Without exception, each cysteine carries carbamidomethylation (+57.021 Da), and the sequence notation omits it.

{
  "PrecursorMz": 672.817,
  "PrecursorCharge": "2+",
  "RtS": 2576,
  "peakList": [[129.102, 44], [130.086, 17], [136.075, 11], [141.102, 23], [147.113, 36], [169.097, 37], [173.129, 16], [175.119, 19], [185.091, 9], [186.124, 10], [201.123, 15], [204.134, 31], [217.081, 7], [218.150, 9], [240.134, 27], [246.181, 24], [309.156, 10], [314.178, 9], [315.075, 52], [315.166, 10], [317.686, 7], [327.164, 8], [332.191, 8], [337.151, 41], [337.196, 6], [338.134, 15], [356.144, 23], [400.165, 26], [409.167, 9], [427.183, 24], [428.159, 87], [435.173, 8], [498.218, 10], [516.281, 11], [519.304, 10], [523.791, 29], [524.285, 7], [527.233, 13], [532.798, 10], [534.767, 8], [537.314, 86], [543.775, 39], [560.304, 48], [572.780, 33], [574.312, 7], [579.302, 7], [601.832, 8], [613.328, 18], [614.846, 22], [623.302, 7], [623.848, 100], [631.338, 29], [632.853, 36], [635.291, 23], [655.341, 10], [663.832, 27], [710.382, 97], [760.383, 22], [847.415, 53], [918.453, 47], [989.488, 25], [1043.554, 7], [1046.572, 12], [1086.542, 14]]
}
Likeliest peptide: (+27.99)-ETPAASEAPSSAAK
How sure: 0.85
Other candidates: none close
Modifications: formylation on the N-terminus; Elemental formula: C55H89N15O24; Intensity explained: 35%; Cleavages seen: 9 of 13; Protein: Brain acid soluble protein 1 (Basp1, Q91XV3); Precursor neutral mass: 1343.619 Da
Peaks accounted for: 129.102 [y1-18]; 130.086 [y1-17]; 147.113 [y1]; 201.123 [y2-17]; 218.150 [y2]; 240.134 [int PAA]; 327.164 [int PAAS]; 338.134 [b3-18]; 356.144 [b3]; 409.167 [b4-18]; 427.183 [b4]; 498.218 [b5]; 534.767 [y12-18^2]; 543.775 [y12^2]; 560.304 [y6]; 613.328 [y7-18]; 631.338 [y7]; 760.383 [y8]; 847.415 [y9]; 918.453 [y10]; 989.488 [y11]; 1086.542 [y12]

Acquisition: Organism(s): Mus musculus. Recorded for this sample: genotype: wild type; material: forebrain; extract: integral membrane fraction (carbonate-extracted); time: adult. Digested with trypsin.